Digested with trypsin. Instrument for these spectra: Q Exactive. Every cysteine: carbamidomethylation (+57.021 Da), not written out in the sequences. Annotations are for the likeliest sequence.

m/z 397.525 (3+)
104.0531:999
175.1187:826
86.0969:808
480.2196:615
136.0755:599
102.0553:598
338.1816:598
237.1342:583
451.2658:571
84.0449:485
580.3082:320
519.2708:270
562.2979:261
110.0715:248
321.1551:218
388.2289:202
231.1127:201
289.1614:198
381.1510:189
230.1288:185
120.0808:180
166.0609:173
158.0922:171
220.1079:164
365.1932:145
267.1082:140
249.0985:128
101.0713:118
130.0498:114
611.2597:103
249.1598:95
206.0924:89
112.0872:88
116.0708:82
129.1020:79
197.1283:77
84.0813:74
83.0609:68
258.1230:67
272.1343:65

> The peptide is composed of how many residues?
The peptide has 9 residues.

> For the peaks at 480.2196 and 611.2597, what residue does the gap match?
The match is methionine (M): gap 131.0401, residue mass 131.0405.

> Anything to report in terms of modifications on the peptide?
No, there is none to report.

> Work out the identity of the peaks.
[(175.1187, "y1"), (338.1816, "y2"), (451.2658, "y3"), (580.3082, "y4"), (237.1342, "b2"), (365.1932, "b3"), (480.2196, "b4"), (611.2597, "b5"), (158.0922, "y1-17"), (321.1551, "y2-17"), (562.2979, "y4-18"), (381.1510, "int. HQD"), (84.0449, "immonium E-18"), (86.0969, "immonium L/I"), (101.0713, "immonium Q"), (102.0553, "immonium E"), (104.0531, "immonium M"), (110.0715, "immonium H"), (112.0872, "immonium R-17"), (136.0755, "immonium Y")]

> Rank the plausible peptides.
VHQDMELYR
P(correct): 99%
Runners-up: n/a

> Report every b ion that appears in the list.
b2, b3, b4 and b5.